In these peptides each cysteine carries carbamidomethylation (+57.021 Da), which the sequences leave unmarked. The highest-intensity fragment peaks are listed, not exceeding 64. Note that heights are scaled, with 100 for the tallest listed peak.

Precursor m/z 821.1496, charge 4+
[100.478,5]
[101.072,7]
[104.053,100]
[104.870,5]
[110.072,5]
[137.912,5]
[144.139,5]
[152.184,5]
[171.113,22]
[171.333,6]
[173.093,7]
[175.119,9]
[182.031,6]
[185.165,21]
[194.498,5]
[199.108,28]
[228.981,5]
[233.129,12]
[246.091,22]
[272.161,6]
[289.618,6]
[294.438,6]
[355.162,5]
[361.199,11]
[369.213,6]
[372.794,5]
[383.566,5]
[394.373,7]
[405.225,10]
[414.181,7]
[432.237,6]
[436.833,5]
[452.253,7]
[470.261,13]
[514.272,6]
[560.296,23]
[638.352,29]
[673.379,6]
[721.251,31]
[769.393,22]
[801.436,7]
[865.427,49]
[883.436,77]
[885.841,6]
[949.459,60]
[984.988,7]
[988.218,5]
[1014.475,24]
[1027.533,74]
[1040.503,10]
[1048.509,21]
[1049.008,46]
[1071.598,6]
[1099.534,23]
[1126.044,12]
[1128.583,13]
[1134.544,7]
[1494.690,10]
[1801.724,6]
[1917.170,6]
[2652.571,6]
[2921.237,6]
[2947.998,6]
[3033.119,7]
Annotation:
  101.072 imm(Q)
  104.053 imm(M)
  110.072 imm(H)
  171.113 a2
  173.093 internal AT
  175.119 y1
  199.108 b2
  246.091 internal MN
  272.161 internal IGT
  355.162 internal PEQ
  361.199 y2
  369.213 b4
  405.225 internal PGHI
  414.181 internal PAMN
  432.237 y3
  452.253 b5-H2O
  470.261 b5
  514.272 y8²⁺
  560.296 y4
  638.352 b7
  673.379 y5
  769.393 b8
  801.436 y6
  865.427 b9-H2O
  883.436 b9
  949.459 y16²⁺
  1014.475 b10
  1027.533 y8
  1048.509 y18²⁺
  1049.008 y18²⁺ M+1
  1126.044 y20-NH3²⁺
  1128.583 y9
  1134.544 y20²⁺
Top candidate: TPIGTPAMNMATPTPGHIMSM[Oxidation]TPEQLQAWR
Estimated confidence: 0.50
Other candidates: TPIGTPAMNMATPTPGHIM[Oxidation]SMTPEQLQAWR (confidence 0.50)
Source protein: Splicing factor 3B subunit 1 (SF3B1, O75533)
Position in protein: 358-387
Organism: Homo sapiens

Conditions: Sampled organism(s): Homo sapiens. Conditions of this sample: strain: U2OS; material: cells; method: Q Exactive HF; fraction: F4. Proteins were proteolysed with trypsin. Fragmented by HCD.